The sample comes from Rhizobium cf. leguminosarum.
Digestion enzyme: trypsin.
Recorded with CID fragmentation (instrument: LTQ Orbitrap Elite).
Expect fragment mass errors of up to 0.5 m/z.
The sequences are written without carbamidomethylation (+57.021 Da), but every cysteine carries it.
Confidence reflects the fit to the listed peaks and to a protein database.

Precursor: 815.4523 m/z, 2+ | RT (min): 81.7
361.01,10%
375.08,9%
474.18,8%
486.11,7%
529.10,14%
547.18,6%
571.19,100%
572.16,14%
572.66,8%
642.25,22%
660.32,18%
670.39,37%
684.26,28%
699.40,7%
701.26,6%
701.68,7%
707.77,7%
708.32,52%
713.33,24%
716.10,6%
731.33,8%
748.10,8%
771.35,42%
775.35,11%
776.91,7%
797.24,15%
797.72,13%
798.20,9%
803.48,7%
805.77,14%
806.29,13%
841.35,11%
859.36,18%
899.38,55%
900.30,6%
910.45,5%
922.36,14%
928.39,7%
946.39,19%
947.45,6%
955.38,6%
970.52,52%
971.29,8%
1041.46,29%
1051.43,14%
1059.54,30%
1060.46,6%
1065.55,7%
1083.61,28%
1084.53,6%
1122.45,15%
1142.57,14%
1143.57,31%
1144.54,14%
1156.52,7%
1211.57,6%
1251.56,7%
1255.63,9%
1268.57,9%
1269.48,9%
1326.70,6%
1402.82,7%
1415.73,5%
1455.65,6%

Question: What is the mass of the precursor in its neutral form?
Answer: In daltons, 1628.890, from (m/z − 1.00728) × 2.

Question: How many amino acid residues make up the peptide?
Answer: Number of residues: 16.

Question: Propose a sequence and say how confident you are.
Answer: TIFGGALAQSLPVAER - confident, 99%

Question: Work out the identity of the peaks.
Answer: 375.08 is y(3); 474.18 is y(4); 529.10 is b(6)-H2O; 547.18 is b(6); 571.19 is y(5); 572.16 is y(5) M+1; 642.25 is b(7)-H2O; 660.32 is b(7); 684.26 is y(6); 699.40 is y(14)-H2O²⁺; 708.32 is y(14)²⁺; 713.33 is b(8)-H2O; 731.33 is b(8); 771.35 is y(7); 806.29 is prec-H2O²⁺; 841.35 is b(9)-H2O; 859.36 is b(9); 899.38 is y(8); 900.30 is y(8) M+1; 928.39 is b(10)-H2O; 946.39 is b(10); 947.45 is b(10) M+1; 970.52 is y(9); 1041.46 is b(11)-H2O; 1059.54 is b(11); 1060.46 is b(11) M+1; 1065.55 is y(10)-H2O; 1083.61 is y(10); 1084.53 is y(10) M+1; 1156.52 is b(12); 1211.57 is y(12); 1251.56 is y(13)-NH3; 1255.63 is b(13); 1268.57 is y(13); 1269.48 is y(13) M+1; 1326.70 is b(14); 1415.73 is y(14); 1455.65 is b(15)

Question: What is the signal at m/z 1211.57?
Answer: m/z 1211.57, ion y(12), the last 12 residues (GALAQSLPVAER), charge 1+.